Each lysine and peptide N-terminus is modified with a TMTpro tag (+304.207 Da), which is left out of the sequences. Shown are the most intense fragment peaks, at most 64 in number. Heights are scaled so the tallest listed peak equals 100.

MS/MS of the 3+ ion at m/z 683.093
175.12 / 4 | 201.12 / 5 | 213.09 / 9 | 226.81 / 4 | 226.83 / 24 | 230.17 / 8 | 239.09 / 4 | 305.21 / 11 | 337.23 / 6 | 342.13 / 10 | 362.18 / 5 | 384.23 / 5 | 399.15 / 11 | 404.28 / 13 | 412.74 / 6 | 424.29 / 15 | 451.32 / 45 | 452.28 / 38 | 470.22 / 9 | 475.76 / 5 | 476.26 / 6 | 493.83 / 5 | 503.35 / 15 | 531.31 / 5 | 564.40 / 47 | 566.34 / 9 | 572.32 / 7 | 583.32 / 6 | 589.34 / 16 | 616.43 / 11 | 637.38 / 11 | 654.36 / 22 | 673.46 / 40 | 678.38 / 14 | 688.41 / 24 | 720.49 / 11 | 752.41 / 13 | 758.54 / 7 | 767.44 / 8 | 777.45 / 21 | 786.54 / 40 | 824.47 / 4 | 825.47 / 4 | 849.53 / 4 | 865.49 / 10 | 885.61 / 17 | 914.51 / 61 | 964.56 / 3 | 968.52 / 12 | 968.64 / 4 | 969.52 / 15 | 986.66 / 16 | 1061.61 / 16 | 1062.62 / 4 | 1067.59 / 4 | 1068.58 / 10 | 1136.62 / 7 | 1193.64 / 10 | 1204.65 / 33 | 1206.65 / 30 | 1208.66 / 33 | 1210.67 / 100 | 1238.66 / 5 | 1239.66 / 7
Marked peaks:
451.32: y1
564.40: y2
720.49: y4
849.53: y5
964.56: y6
1061.61: y7
531.31: y7++
404.28: b1
503.35: b2
616.43: b3
673.46: b4
786.54: b5
885.61: b6
986.66: b7
968.64: b7-H2O
758.54: a5
342.13: internal-PDE
399.15: internal-PDEG
305.21: intact tag
Leading candidate: VVLGLVTPDEGVIK (0.99)
Mods: only the fixed ones
Chemical formula: C82[13C]14H165N17[15N]4O26
Calculated monoisotopic mass: 2046.2586 Da
Observed mass: 2046.257 Da
Order not fixed by the main ion series: G11-V12
Probably mixed in: FMALGSGVIIDADK, 3+, precursor 682.39. Ions: y2 566.34, b2 583.32, y3 637.38, b3 654.36, y4 752.41, b4 767.44, b5 824.47, y5 865.49, b7 968.52, b8 1067.59

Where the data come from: The digestion used trypsin. Note that the instrument was Orbitrap Fusion Lumos.